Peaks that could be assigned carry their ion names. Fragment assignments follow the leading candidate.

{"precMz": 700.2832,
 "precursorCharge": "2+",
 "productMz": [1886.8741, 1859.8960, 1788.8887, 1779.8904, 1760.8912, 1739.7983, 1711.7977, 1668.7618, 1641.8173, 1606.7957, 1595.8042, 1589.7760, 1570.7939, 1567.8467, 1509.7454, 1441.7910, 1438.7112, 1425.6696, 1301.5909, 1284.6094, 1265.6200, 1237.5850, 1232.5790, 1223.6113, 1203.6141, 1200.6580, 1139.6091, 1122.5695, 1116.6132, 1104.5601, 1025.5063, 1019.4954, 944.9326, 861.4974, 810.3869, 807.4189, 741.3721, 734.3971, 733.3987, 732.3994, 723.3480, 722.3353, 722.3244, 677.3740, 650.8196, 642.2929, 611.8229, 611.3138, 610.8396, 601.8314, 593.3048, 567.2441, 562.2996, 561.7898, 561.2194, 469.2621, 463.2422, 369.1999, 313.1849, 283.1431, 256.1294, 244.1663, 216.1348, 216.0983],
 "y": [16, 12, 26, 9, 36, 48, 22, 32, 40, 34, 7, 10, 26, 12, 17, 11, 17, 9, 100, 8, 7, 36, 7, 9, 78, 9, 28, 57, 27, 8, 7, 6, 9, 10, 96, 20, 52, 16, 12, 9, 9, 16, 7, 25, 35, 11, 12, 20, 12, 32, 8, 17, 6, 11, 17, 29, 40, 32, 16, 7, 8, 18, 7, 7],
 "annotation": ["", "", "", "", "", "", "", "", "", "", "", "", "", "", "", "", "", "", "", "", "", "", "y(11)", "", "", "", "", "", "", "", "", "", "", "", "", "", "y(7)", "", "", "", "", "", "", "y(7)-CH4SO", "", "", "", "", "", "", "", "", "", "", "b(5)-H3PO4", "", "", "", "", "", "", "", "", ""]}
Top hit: S(+79.97)RGPT(+79.97)PPAM(+15.99)GPR
Match confidence: 60%
Alternatives: other, probability 40%
Precursor neutral mass: 1398.552 Da

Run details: Origin (species): Homo sapiens. The sample was digested using trypsin. These spectra were measured on Q Exactive HF-X. Fragment peaks have been charge-reduced to 1+ wherever their charge could be determined.